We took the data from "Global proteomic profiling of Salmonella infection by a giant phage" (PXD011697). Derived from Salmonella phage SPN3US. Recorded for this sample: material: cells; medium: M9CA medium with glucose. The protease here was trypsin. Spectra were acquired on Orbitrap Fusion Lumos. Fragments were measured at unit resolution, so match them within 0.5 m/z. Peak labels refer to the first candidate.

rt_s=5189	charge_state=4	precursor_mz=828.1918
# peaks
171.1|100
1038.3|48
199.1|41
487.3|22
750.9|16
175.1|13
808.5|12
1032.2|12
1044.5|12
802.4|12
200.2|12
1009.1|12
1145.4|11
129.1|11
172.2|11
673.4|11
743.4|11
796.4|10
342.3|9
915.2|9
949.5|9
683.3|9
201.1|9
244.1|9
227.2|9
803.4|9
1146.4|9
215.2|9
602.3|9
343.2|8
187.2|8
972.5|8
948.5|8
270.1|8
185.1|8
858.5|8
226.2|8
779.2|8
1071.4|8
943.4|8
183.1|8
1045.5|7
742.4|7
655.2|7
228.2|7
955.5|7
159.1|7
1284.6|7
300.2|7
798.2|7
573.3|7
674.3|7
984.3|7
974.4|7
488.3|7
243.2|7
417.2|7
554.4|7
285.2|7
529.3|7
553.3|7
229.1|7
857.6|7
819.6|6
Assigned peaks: y1 175.1, y5 487.3, y5^2 244.1, y6 602.3, y7 673.4, y8 802.4, y10 1044.5, y11 1145.4, y11^2 573.3, y14^2 750.9, y15^2 808.5, y18^2 972.5, y28^3 1009.1, y29^3 1038.3, b2 199.1, y7-H2O 655.2, a2 171.1, y5 iso1 488.3, y10 iso1 1045.5, y11 iso1 1146.4
Putative IDs:
  VVSGGTENHLFLLDLVDKNLTGK(cam)EADAALGR (prob. 70%)
  something else (prob. 30%)
Precursor neutral mass: 3308.738 Da